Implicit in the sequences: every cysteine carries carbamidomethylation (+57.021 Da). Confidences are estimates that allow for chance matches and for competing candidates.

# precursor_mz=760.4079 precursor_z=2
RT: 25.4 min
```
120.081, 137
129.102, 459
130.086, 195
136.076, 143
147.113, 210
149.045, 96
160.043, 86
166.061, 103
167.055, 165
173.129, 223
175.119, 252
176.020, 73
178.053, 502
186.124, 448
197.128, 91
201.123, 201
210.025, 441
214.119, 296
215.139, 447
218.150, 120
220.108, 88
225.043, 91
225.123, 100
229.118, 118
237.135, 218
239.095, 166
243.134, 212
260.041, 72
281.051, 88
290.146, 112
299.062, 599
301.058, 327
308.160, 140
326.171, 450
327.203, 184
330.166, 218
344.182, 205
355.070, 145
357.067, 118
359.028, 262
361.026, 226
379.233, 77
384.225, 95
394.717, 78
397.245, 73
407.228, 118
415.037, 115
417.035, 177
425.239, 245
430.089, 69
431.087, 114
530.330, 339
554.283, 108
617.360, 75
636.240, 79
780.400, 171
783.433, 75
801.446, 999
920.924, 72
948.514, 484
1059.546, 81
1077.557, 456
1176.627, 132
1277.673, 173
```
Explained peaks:
  120.081 Imm-F
  129.102 y1-H2O
  130.086 y1-NH3
  147.113 y1
  215.139 a2
  225.123 b2-H2O
  243.134 b2
  326.171 b3-H2O
  330.166 int(TVE)
  344.182 b3
  384.225 int(PGTK)
  425.239 b4-H2O
  530.330 y5
  554.283 b5-H2O
  617.360 y6
  783.433 y8-H2O
  801.446 y8
  948.514 y9
  1059.546 y10-H2O
  1077.557 y10
  1176.627 y11
  1277.673 y12
Assignment: EITVEFPSSPGTKK
ID confidence: secure, 99%
Formula: C68H110N16O23 | Monoisotopic mass: 1518.7930 Da | Cleavages seen: 8 of 13 | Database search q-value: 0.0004 | Protein match: Zona pellucida sperm-binding protein 2 (ZP2, Q05996) | Organism: Homo sapiens | Measured neutral mass: 1518.801 Da

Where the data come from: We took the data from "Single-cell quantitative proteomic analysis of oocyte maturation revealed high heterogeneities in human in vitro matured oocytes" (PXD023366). The sample comes from Homo sapiens. Sample details: material: oocyte (single cell); time: germinal vesicle stage; treatment: none (immature). The digest was prepared with trypsin. For these measurements the instrument was Q Exactive HF and fragmentation was done by HCD.